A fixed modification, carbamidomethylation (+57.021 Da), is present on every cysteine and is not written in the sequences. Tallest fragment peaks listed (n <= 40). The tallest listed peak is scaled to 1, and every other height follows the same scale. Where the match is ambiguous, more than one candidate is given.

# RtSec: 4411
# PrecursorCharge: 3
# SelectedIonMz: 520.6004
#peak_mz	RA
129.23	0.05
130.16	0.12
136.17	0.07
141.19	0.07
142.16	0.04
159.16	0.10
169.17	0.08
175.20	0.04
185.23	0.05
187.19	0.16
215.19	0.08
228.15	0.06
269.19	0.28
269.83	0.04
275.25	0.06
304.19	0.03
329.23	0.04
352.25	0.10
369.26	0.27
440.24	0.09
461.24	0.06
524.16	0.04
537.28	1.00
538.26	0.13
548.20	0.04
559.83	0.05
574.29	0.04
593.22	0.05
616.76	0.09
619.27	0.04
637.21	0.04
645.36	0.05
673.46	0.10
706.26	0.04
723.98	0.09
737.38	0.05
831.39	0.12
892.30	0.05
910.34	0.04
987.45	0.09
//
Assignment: ASYSDLWSIPAPPR 99%
Modifications: none
Formula: C72H106N18O21
Precursor error: +0.9 ppm
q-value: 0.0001
Marked peaks: {"537.28": "y5", "269.19": "y5^2", "369.26": "y3", "538.26": "y5+i", "352.25": "y3-17", "440.24": "y4", "141.19": "b2-18", "136.17": "immonium Y", "185.23": "y3^2", "892.30": "b8-18", "737.38": "y7", "637.21": "b6", "619.27": "b6-18", "175.20": "y1", "524.16": "b5", "910.34": "b8", "304.19": "b3-18"}

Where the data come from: Taxonomy: Salmonella phage SPN3US. The sample: material: cells; medium: M9CA medium with glucose. Peptides were produced with trypsin as the protease. Spectrometer: Orbitrap Fusion Lumos. The fragment scans are low resolution (about ±0.5 m/z).